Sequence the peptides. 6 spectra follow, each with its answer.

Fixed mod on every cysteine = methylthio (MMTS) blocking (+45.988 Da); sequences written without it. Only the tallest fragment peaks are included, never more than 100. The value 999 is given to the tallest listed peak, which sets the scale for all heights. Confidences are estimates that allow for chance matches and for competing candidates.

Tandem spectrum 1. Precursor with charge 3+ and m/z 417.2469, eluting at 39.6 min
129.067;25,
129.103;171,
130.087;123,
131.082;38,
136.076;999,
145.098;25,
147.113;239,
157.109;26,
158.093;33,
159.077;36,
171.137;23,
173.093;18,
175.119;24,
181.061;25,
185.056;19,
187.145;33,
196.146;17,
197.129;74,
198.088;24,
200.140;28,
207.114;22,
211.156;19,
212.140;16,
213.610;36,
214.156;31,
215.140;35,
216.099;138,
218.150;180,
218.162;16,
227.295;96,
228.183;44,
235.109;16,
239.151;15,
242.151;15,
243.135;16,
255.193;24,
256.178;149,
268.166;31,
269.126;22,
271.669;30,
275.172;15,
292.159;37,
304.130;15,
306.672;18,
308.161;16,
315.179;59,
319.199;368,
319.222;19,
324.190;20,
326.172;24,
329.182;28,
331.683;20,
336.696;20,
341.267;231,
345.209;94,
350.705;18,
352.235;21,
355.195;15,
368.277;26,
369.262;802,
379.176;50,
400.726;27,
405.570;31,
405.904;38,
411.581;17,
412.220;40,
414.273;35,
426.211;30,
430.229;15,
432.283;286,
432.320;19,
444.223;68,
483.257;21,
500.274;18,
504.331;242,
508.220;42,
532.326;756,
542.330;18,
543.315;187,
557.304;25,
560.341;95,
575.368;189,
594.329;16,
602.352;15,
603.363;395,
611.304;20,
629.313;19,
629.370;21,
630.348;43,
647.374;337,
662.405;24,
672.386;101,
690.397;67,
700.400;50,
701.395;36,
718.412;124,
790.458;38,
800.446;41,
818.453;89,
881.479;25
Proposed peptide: RVIYASQITAK
Estimated confidence: very high, 99%
Modifications: none; Formula: C56H96N16O16; Bonds covered: 9 of 10
Peak identities:
147.113: y1
218.150: y2
319.199: y3
432.283: y4
560.341: y5
647.374: y6
324.190: y6++
718.412: y7
881.479: y8
256.178: b2
369.262: b3
532.326: b4
603.363: b5
690.397: b6
818.453: b7
129.103: y1-H2O
130.087: y1-NH3
200.140: y2-H2O
414.273: y4-H2O
542.330: y5-H2O
543.315: y5-NH3
271.669: y5-H2O++
629.370: y6-H2O
630.348: y6-NH3
700.400: y7-H2O
350.705: y7-H2O++
239.151: b2-NH3
352.235: b3-NH3
672.386: b6-H2O
336.696: b6-H2O++
800.446: b7-H2O
400.726: b7-H2O++
228.183: a2
341.267: a3
504.331: a4
575.368: a5
662.405: a6
790.458: a7
131.082: internal AS-CO
145.098: internal TA-CO
159.077: internal AS
173.093: internal TA
187.145: internal IT-CO
197.129: internal IT-H2O
198.088: internal SQ-H2O
207.114: internal YA-CO
214.156: internal QI-CO
215.140: internal IT
216.099: internal SQ
235.109: internal YA
242.151: internal QI
329.182: internal SQI
430.229: internal SQIT
136.076: imm(Y)

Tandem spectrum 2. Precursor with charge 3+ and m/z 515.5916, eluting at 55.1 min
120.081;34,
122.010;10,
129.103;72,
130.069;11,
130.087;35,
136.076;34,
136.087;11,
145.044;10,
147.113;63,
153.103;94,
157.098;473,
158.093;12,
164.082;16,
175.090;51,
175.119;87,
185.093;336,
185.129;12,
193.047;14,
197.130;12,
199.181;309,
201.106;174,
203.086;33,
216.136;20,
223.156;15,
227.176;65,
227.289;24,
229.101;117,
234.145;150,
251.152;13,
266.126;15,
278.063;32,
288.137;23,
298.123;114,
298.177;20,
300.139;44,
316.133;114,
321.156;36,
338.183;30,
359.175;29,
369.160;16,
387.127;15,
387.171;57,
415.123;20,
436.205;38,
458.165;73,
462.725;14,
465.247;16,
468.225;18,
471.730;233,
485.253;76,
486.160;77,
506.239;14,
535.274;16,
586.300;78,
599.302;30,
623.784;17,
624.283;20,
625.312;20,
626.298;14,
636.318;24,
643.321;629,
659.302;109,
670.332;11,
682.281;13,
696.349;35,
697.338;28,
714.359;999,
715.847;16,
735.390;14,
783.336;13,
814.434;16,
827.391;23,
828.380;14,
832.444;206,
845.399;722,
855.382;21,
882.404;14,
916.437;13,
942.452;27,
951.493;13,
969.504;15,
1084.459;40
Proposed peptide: LIACGAHPVTVSDSK isolated at M+1
Estimated confidence: very high, 99%
Modifications: only the fixed ones; Formula: C65H110N18O21S2; Bonds covered: 12 of 14
Peak identities:
147.113: y1
234.145: y2
175.090: y3++
436.205: y4
535.274: y5
636.318: y6
735.390: y7
832.444: y8
969.504: y9
485.253: y9++
623.784: y12++
659.302: y13++
715.847: y14++
227.176: b2
129.103: y1-H2O
130.087: y1-NH3
216.136: y2-H2O
814.434: y8-H2O
951.493: y9-H2O
199.181: a2
624.283: y12++ isotope

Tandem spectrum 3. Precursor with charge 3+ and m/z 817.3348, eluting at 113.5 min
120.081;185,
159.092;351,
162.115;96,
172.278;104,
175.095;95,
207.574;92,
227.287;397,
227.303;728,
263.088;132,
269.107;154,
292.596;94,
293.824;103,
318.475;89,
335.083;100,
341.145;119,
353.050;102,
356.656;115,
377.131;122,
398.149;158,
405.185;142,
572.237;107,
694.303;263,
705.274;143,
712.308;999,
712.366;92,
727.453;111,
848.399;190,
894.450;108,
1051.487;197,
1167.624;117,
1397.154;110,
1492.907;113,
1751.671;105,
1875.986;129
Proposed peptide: MHELSNPLEPDEFTDMWNDE isolated at M+1
Estimated confidence: high, 90%
Modifications: none; Formula: C105H149N25O39S2; Bonds covered: 7 of 19
Peak identities:
263.088: y2
377.131: y3
269.107: b2
398.149: b3
712.308: b6
356.656: b6++
405.185: b7++
1051.487: b9
694.303: b6-H2O
705.274: internal PDEFTD
120.081: imm(F)
159.092: imm(W)

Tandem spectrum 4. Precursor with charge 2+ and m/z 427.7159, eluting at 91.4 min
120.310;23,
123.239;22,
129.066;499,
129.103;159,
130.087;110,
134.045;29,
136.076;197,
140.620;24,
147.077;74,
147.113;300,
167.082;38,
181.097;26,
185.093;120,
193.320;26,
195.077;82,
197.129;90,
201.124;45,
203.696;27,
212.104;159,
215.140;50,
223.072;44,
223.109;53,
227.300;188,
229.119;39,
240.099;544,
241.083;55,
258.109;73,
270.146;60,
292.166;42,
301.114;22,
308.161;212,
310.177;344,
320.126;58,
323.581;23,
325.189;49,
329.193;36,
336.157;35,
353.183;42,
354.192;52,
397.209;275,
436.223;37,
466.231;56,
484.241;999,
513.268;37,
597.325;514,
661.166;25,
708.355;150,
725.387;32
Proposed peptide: EQISSYK
Estimated confidence: very high, 99%
Modifications: none; Formula: C37H59N9O14; Bonds covered: 6 of 6
Peak identities:
147.113: y1
310.177: y2
397.209: y3
484.241: y4
597.325: y5
725.387: y6
258.109: b2
129.103: y1-H2O
130.087: y1-NH3
292.166: y2-H2O
466.231: y4-H2O
708.355: y6-NH3
354.192: y6-H2O++
240.099: b2-H2O
241.083: b2-NH3
353.183: b3-H2O
201.124: internal IS
136.076: imm(Y)

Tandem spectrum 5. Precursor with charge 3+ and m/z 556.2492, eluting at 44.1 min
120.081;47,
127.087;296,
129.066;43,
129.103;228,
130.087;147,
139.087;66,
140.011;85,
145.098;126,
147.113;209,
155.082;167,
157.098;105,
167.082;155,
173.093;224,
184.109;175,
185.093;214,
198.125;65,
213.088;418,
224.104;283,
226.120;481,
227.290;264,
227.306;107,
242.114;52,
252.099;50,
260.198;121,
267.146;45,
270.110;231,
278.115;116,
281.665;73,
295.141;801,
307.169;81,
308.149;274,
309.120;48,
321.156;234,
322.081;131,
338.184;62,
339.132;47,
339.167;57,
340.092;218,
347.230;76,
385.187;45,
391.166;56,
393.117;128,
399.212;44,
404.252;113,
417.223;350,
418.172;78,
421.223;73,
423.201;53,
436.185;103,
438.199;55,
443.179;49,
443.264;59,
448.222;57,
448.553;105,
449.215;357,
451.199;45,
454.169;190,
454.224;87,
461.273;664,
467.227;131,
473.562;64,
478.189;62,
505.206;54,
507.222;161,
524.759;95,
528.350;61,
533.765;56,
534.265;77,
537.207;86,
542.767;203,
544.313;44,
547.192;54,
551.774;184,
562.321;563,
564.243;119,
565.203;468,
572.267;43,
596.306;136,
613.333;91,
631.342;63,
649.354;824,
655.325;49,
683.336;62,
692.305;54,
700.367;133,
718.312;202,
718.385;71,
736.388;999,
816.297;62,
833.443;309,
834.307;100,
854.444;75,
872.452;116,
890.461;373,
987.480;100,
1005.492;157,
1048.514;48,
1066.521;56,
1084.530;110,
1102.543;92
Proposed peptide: ATS(ph)PQPDGPSSTGGSLK
Estimated confidence: high, 95%
Modifications: phosphorylation on S3; Formula: C65H108N19O30P; Bonds covered: 14 of 16
Peak identities:
147.113: y1
260.198: y2
347.230: y3
404.252: y4
461.273: y5
562.321: y6
281.665: y6++
649.354: y7
736.388: y8
833.443: y9
417.223: y9++
890.461: y10
1005.492: y11
1102.543: y12
551.774: y12++
173.093: b2
340.092: b3
565.203: b5
834.307: b8
129.103: y1-H2O
130.087: y1-NH3
443.264: y5-H2O
544.313: y6-H2O
631.342: y7-H2O
872.452: y10-H2O
987.480: y11-H2O
1084.530: y12-H2O
542.767: y12-H2O++
655.325: y14-H2O++
155.082: b2-H2O
242.114: b3-H3PO4
322.081: b3-H2O
339.167: b4-H3PO4
467.227: b5-H3PO4
547.192: b5-H2O
816.297: b8-H2O
145.098: a2
537.207: a5
157.098: internal PS-CO
167.082: internal PS-H2O
185.093: internal PS
198.125: internal PQ-CO
213.088: internal PD
226.120: internal PQ
270.110: internal PDG
393.117: internal S(ph)PQ
438.199: internal PQPD

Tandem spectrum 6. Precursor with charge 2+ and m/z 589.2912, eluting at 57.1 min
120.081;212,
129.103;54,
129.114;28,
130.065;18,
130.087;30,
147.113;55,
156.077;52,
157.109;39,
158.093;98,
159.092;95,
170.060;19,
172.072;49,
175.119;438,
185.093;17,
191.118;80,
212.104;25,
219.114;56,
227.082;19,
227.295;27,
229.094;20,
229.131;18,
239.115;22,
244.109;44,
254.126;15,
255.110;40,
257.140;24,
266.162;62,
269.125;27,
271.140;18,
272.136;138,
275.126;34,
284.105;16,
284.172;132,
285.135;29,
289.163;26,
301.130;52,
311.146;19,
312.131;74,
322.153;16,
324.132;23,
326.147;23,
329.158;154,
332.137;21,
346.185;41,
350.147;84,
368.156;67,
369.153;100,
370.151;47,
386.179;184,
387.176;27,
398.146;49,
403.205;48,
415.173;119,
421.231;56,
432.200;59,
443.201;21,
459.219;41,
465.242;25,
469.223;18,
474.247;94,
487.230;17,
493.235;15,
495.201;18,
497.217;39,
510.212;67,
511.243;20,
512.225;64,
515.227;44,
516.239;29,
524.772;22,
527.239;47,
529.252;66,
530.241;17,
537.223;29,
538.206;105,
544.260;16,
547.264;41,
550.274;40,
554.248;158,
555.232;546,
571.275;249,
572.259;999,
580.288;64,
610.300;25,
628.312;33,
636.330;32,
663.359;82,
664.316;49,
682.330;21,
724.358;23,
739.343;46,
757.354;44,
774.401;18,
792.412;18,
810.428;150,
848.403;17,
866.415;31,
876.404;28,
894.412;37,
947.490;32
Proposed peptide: ETHFIEHHK
Estimated confidence: very high, 99%
Modifications: none; Formula: C53H76N16O15; Bonds covered: 8 of 8
Peak identities:
147.113: y1
284.172: y2
421.231: y3
550.274: y4
663.359: y5
810.428: y6
947.490: y7
474.247: y7++
524.772: y8++
368.156: b3
515.227: b4
628.312: b5
757.354: b6
894.412: b7
516.239: b8++
129.103: y1-H2O
130.087: y1-NH3
266.162: y2-H2O
792.412: y6-H2O
465.242: y7-H2O++
350.147: b3-H2O
497.217: b4-H2O
610.300: b5-H2O
739.343: b6-H2O
876.404: b7-H2O
487.230: a4
866.415: a7
580.288: precursor-H2O++
120.081: imm(F)

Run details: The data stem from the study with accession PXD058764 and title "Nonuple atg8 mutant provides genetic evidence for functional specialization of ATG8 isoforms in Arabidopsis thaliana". The sample originates from Arabidopsis thaliana. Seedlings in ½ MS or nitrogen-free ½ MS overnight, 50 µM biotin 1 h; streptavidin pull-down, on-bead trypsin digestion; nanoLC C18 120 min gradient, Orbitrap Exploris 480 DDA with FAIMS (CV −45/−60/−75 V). Sample details: strain: Col-0; material: seedlings, 7-day-old; extract: streptavidin pull-down of biotinylated proteins, on-bead trypsin digest. Peptides were produced with trypsin as the protease. Fragmentation by HCD; spectra measured on Orbitrap Exploris 480.